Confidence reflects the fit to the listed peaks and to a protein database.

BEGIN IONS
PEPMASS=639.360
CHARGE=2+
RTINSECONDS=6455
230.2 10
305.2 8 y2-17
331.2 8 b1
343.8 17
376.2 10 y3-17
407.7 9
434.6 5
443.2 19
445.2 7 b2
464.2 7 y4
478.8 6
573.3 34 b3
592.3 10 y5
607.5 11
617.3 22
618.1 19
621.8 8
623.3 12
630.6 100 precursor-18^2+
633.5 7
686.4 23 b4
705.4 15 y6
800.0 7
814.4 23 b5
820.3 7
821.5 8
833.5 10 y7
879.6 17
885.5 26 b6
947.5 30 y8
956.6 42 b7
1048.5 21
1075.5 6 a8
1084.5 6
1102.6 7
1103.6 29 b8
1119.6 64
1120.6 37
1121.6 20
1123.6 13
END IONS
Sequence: (tmt)-TNQIQAAFR 99%
Modified residues: a TMT 6/10/11-plex tag on the N-terminus | Molecular formula: C53[13C]4H93N16[15N]O16 | Calculated mass: 1276.7091 Da | Termini: one end was not made by the enzyme

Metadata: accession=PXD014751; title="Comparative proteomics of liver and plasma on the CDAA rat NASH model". The sample was taken from Rattus norvegicus. Experimental condition: strain: Han Wistar (RjHan:WI); time: 12 weeks on diet; diet: CDAA and CSAA animals mixed in one TMT plex. Proteins were proteolysed with trypsin. Precursors were fragmented using CID; instrument: Orbitrap Fusion Lumos. MS2 resolution: low (0.5 m/z tolerance).